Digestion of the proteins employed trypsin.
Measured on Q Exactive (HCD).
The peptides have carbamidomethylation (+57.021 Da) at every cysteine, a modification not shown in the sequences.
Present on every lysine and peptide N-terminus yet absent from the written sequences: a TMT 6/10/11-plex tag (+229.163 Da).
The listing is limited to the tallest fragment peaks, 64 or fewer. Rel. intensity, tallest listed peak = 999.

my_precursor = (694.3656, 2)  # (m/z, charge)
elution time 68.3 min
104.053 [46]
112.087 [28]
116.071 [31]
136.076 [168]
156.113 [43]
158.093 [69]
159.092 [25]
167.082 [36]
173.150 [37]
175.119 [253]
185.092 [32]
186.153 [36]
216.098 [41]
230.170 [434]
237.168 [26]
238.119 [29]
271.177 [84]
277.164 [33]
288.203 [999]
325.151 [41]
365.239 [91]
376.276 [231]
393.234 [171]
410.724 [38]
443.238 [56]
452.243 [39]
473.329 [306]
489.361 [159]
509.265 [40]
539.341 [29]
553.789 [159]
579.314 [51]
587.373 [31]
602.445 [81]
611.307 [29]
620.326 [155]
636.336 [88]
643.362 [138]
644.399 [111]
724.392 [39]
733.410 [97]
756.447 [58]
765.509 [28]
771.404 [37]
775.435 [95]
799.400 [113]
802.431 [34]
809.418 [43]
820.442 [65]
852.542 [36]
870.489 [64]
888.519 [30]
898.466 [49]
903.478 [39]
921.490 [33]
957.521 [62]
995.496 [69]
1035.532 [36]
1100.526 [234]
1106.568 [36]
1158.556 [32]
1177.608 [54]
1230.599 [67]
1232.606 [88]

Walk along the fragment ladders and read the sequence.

With a charge of 2+, the precursor at m/z 694.3656 amounts to 1386.717 Da as a neutral molecule.

y series, read from the C-terminus, starting from water plus a proton (19.018):
y1 175.119: +156.101 = R
y2 288.203: +113.084 = L/I
y(n) 809.418: +521.215 = unidentified residues
y(n) 995.496: +186.078 = W
Interval from the last y ion to the full peptide (MH+): 392.23 = Y with the terminal +229.16

We read the b series from the N-terminus, starting from a proton (1.007):
b1 393.234: +392.227 = Y with the terminal +229.16
b2 579.314: +186.080 = W
b3 636.336: +57.022 = G
b4 799.400: +163.064 = Y
b5 898.466: +99.066 = V
b7 1100.526: +202.060 = tentatively A + M, or D + S, order unknown
Final b -> MH+ less water: 269.19 = tentatively L/I + R, order unknown

Result: YWGYV{202.060}LR, incomplete where a mass is shown. L = Leu or Ile.

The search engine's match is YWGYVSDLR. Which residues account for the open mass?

202.060 Da is SD, whose residues add up to 202.059.
Whole peptide: calculated 1386.713 Da, measured 1386.717.

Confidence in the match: secure
Marked peaks:
112.087 imm R-NH3
136.076 imm Y
158.093 y1-NH3
159.092 imm W
175.119 y1
230.170 intact tag
271.177 y2-NH3
288.203 y2
365.239 a1
393.234 b1
579.314 b2
636.336 b3
771.404 a4
799.400 b4
809.418 y7
898.466 b5
995.496 y8
1100.526 b7